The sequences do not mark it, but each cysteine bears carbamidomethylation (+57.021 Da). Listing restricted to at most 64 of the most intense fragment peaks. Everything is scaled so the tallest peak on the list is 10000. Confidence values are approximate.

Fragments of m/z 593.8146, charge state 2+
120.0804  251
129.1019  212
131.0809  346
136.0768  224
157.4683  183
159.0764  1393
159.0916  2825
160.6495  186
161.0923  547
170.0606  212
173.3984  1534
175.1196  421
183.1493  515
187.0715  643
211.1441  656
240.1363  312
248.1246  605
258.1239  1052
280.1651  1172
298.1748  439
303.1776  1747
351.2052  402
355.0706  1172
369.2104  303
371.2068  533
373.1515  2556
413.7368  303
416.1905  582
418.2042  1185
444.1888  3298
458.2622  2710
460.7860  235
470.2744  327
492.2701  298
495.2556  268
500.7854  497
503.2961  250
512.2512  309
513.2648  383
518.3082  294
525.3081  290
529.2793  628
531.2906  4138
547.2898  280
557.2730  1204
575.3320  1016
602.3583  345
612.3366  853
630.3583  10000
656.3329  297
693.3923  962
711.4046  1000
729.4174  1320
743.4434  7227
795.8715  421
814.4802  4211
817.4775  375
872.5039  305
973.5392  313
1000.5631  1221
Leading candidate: GEWAIVIDGAR
ID confidence: 0.99
Error: +0.4 ppm; From protein: Ribosomal RNA small subunit methyltransferase I (rsmI, A0A0D8FXF7); Position in protein: 213-223; Taxon: Ferrimicrobium acidiphilum; Stretches of unproven order: G1-E2, G9-A10
Labelled peaks: y1 at 175.1196 | y3 at 303.1776 | y4 at 418.2042 | y5 at 531.2906 | y6 at 630.3583 | y7 at 743.4434 | y8 at 814.4802 | y9 at 1000.5631 | y9++ at 500.7854 | b2 at 187.0715 | b3 at 373.1515 | b4 at 444.1888 | b5 at 557.2730 | y9-NH3++ at 492.2701 | a2 at 159.0764 | a4 at 416.1905 | a5 at 529.2793 | int(WA) at 258.1239 | int(WAI) at 371.2068 | int(WAIV) at 470.2744 | W immonium at 159.0916

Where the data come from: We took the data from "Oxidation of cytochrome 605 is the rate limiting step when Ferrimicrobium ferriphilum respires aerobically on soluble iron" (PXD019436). The sample was obtained from Ferrimicrobium acidiphilum DSM 19497. Experimental condition: run type: fraction series; strain: DSM 19497; material: cells; fraction: basic reverse phase fraction 09. Digestion protease: trypsin. Recorded with HCD fragmentation (instrument: Orbitrap Fusion).